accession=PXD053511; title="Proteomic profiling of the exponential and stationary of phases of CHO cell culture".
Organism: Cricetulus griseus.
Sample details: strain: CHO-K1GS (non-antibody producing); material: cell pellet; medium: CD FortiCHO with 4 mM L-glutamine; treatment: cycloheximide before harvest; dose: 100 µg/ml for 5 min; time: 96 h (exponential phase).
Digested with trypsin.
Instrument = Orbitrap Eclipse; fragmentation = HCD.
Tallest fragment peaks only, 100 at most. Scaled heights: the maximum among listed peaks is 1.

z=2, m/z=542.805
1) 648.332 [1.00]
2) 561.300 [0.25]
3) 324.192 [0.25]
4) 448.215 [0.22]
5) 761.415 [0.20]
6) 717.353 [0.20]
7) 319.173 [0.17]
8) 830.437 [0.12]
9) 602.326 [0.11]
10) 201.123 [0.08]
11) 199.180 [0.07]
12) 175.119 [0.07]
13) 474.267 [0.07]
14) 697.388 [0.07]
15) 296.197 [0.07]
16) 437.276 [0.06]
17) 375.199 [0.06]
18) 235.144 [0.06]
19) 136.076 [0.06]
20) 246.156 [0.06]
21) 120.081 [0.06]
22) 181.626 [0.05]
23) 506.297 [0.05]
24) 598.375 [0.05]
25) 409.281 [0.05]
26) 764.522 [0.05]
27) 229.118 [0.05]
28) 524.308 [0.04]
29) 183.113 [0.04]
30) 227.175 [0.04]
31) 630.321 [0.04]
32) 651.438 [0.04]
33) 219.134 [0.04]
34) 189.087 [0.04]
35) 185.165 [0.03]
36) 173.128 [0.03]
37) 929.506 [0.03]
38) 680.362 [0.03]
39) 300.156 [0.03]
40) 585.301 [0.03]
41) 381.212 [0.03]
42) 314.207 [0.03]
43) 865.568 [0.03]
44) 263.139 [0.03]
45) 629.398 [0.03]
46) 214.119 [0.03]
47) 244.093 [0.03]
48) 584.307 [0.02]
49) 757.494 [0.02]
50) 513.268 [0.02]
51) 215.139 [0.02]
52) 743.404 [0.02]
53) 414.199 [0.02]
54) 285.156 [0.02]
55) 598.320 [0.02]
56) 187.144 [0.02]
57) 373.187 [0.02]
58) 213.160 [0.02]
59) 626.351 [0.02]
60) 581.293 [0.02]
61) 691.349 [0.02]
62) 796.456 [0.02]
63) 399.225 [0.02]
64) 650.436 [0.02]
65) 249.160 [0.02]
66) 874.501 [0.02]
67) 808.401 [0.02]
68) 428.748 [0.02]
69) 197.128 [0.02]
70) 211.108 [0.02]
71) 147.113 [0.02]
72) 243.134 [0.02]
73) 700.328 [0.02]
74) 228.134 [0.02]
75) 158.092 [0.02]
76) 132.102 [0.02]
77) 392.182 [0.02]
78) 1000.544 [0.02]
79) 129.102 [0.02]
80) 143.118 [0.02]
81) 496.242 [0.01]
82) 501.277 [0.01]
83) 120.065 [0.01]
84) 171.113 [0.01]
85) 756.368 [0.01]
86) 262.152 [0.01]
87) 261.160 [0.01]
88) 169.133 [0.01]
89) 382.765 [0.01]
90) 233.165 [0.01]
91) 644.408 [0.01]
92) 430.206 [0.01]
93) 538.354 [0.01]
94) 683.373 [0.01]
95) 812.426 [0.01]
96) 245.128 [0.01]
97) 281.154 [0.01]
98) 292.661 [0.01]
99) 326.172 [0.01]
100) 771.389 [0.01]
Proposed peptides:
1) (pyro)-QVLLSLEGSR | confident
Formula: C47H81N13O16
Calculated mass: 1083.5924 Da
Intensity explained: 59%
Backbone bonds with an ion: 8 of 9
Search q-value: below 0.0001
Stretches of unproven order: Q1-V2
Matched peaks: y6 (648.332) | y5 (561.300) | b3 (324.192) | y4 (448.215) | y7 (761.415) | y3 (319.173) | int(LS) (201.123) | int(LL-CO) (199.180) | y1 (175.119) | a3 (296.197) | b4 (437.276) | b5-H2O (506.297) | a4 (409.281) | b5 (524.308) | a2 (183.113) | int(LL) (227.175) | y6-H2O (630.321) | int(VL-CO) (185.165) | int(LS-CO) (173.128) | int(LEG) (300.156) | y7 2+ (381.212) | int(LLS) (314.207) | int(LE-CO) (215.139) | y7-H2O (743.404) | int(VL) (213.160) | y8 (874.501) | y8-H2O 2+ (428.748) | b2 (211.108) | int(LE) (243.134) | y1-NH3 (158.092) | y2 (262.152) | y4-H2O (430.206) | y2-NH3 (245.128) | y5 2+ (281.154)